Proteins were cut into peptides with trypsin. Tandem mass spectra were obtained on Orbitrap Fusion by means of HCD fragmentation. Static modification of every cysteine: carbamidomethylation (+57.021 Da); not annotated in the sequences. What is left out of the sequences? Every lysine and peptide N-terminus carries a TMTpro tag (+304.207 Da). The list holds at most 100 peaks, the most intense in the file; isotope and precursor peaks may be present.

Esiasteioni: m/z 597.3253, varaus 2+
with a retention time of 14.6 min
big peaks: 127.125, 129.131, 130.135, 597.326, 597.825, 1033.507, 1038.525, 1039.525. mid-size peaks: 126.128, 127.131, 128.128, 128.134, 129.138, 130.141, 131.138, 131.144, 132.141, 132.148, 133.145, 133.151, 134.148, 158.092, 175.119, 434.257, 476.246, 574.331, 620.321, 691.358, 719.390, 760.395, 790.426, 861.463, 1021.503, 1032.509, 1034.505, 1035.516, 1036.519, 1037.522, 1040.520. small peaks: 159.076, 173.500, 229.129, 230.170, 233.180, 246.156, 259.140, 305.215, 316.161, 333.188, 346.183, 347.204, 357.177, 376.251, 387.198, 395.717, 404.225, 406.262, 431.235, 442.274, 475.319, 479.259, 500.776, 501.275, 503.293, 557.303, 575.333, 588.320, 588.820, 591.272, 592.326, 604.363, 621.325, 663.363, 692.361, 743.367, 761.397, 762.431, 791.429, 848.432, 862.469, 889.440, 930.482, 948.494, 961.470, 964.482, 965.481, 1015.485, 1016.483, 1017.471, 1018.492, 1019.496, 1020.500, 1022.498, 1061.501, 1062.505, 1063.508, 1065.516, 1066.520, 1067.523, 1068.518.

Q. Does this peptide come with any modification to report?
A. No, none.

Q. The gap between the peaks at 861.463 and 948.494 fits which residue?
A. It works out to 87.031, which fits serine (S) (residue mass 87.032).

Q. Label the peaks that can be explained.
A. 175.119 y1 +R | 246.156 y2 +A | 333.188 y3 +S | 404.225 y4 +A | 503.293 y5 +V | 574.331 y6 +A | 760.395 y8 +GE | 434.257 b1 +E | 620.321 b3 +GE | 691.358 b4 +A | 790.426 b5 +V | 861.463 b6 +A | 948.494 b7 +S | 158.092 y1-NH3 | 229.129 y2-NH3 | 316.161 y3-NH3 | 387.198 y4-NH3 | 557.303 y6-NH3 | 743.367 y8-NH3 | 930.482 b7-H2O | 406.262 a1 | 592.326 a3 | 663.363 a4 | 762.431 a5 | 588.320 precursor-H2O++ | 597.326 precursor++ | 357.177 internal GEAV | 305.215 intact tag | 126.128 reporter | 127.125 reporter | 127.131 reporter | 128.128 reporter | 128.134 reporter | 129.131 reporter | 129.138 reporter | 130.135 reporter | 130.141 reporter | 131.138 reporter | 131.144 reporter | 132.141 reporter | 132.148 reporter | 133.145 reporter | 133.151 reporter | 134.148 reporter | 575.333 y6 13C | 588.820 precursor-H2O++ 13C | 597.825 precursor++ 13C | 621.325 b3 13C | 692.361 b4 13C | 761.397 y8 13C | 791.429 b5 13C | 862.469 b6 13C

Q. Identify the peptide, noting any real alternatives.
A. EGEAVASAR
Match confidence: 99%

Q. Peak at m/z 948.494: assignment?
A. m/z 948.494 is assigned as b7, that is, the first 7 residues (EGEAVAS), charge 1+.